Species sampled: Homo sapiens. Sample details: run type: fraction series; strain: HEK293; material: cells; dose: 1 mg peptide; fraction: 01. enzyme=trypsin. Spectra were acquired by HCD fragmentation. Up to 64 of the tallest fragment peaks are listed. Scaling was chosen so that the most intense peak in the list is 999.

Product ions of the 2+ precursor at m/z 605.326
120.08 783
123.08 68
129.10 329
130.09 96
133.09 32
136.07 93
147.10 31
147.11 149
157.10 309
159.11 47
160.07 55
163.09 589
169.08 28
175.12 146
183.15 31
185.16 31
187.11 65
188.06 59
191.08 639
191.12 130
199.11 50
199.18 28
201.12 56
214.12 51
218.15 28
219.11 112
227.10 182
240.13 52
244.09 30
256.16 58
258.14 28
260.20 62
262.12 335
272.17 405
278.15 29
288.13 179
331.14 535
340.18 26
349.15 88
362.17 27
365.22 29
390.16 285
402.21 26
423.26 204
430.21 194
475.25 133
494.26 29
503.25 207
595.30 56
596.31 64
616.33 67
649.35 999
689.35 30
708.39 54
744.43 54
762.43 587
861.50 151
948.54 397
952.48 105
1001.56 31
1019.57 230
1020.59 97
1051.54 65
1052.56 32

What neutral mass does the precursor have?
Neutral mass: 1208.637 Da; formula: (m/z − 1.00728) × 2.

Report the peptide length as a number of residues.
Number of residues: 10.

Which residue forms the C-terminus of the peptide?
K, lysine.

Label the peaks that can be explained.
120.08 is immonium F; 129.10 is y1-H2O; 130.09 is y1-NH3; 136.07 is immonium Y; 147.11 is y1; 159.11 is int SV-CO; 163.09 is a1; 187.11 is int SV; 191.08 is b1; 199.11 is int PE-CO; 227.10 is int PE; 240.13 is int ASV-H2O; 258.14 is int ASV; 260.20 is y2; 262.12 is b2; 331.14 is b3-H2O; 340.18 is int LPE; 349.15 is b3; 390.16 is int PEY; 423.26 is y3; 430.21 is b4-H2O; 503.25 is int LPEY; 649.35 is y5; 744.43 is y6-H2O; 762.43 is y6; 861.50 is y7; 948.54 is y8; 1001.56 is y9-H2O; 1019.57 is y9

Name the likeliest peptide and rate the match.
[+43.0058]-FASVLPEYLK
Reliability: 99%
Not ruled out: none

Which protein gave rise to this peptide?
Condensin-2 complex subunit G2 (NCAPG2, Q86XI2), residues 651 to 660.

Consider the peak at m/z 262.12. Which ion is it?
The signal at m/z 262.12 corresponds to b2, namely the first 2 residues (FA), charge 1+.

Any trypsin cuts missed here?
Missed sites: 0.

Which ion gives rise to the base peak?
What appears at m/z 649.35 is y5, namely the last 5 residues (PEYLK), charge 1+.